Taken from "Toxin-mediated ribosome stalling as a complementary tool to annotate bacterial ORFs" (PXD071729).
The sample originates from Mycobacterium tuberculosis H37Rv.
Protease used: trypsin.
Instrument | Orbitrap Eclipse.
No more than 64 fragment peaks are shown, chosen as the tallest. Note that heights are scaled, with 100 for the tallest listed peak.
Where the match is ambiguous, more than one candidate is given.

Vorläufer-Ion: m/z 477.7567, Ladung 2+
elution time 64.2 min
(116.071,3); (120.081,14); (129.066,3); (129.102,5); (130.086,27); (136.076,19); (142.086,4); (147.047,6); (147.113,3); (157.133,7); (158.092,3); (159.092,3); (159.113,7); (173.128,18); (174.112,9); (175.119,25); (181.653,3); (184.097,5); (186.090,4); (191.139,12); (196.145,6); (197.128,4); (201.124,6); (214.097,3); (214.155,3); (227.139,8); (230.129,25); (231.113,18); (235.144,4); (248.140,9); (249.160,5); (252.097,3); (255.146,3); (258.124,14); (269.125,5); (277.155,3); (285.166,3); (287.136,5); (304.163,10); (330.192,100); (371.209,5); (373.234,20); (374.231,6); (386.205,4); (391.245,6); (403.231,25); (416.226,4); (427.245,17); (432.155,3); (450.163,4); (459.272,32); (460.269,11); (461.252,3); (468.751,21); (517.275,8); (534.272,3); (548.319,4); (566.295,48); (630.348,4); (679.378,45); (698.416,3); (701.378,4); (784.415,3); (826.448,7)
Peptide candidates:
  QFLYVER: near certain, 99%
PTMs: none
Formula: C45H67N11O12
Calculated mass: 953.4971 Da
Protein: Uncharacterized protein Rv0647c (Rv0647c, P9WQI1)
Location: 444-450
Taxon: Mycobacterium tuberculosis
Measured neutral mass: 953.499 Da
Residues the ladder does not order: none
Fragment matches: 120.081 (immonium F), 136.076 (immonium Y), 158.092 (y1-NH3), 175.119 (y1), 248.140 (a2), 258.124 (b2-H2O), 287.136 (y2-NH3), 304.163 (y2), 371.209 (b3-H2O), 386.205 (y3-NH3), 403.231 (y3), 468.751 (precursor-H2O²⁺), 534.272 (b4-H2O), 566.295 (y4), 679.378 (y5), 826.448 (y6)